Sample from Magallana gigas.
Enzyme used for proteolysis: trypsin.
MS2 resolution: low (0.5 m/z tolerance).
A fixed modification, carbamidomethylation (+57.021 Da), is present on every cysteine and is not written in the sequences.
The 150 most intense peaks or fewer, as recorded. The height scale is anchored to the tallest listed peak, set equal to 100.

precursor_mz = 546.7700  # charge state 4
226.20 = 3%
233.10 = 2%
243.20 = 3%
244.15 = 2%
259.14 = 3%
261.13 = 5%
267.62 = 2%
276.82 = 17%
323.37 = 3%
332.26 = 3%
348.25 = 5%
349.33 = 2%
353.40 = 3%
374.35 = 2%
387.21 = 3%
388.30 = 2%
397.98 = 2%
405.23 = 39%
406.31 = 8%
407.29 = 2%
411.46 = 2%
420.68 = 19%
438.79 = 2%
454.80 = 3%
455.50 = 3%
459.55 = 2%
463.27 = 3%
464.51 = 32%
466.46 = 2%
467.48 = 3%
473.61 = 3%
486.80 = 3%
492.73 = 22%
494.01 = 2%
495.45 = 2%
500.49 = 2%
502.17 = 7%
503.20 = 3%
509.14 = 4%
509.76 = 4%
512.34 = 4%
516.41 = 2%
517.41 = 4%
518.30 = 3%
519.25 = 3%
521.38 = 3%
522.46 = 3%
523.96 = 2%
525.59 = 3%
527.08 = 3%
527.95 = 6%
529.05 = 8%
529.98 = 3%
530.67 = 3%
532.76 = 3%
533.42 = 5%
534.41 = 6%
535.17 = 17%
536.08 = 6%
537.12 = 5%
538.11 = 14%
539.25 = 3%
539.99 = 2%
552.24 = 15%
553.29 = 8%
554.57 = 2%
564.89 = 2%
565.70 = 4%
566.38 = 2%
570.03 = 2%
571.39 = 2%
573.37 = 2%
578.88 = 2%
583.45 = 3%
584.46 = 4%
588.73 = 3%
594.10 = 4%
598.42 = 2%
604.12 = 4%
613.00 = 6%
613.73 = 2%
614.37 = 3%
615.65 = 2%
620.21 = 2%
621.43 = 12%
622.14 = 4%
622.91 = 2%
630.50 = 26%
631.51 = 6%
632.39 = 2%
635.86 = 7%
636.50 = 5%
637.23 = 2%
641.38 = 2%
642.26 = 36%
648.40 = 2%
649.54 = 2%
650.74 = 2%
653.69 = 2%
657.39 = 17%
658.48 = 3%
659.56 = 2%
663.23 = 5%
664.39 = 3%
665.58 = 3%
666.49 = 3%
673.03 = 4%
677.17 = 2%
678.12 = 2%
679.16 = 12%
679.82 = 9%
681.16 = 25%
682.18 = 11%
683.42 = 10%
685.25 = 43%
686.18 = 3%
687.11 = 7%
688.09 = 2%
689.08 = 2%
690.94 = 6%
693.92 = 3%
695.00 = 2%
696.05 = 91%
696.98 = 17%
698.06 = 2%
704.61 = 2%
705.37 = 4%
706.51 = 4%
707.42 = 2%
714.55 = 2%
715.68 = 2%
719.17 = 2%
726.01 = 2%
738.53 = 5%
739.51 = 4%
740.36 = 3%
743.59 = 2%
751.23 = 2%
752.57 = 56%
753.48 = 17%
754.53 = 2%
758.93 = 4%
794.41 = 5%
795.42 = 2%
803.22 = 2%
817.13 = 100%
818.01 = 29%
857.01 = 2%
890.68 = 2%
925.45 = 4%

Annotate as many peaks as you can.
348.25: y3, 405.23: y4, 552.24: y5, 276.82: y5^2, 681.16: y6, 794.41: y7, 925.45: y8, 685.25: y18^3, 630.50: b11^2, 420.68: b11^3, 696.05: b12^2, 464.51: b12^3, 752.57: b13^2, 817.13: b14^2, 535.17: y5-17, 621.43: b11-18^2, 642.26: y17^3 or b17^3, 406.31: y4 M+1, 536.08: y5-17 M+1, 682.18: y6 M+1, 795.42: y7 M+1

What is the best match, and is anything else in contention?
MENVGHLVHLEMLEFGSNK
Posterior probability: 99%
Other contenders: none

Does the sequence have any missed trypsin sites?
Zero missed sites.

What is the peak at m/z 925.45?
The ion at m/z 925.45 is y8, corresponding to the last 8 residues (MLEFGSNK), charge 1+.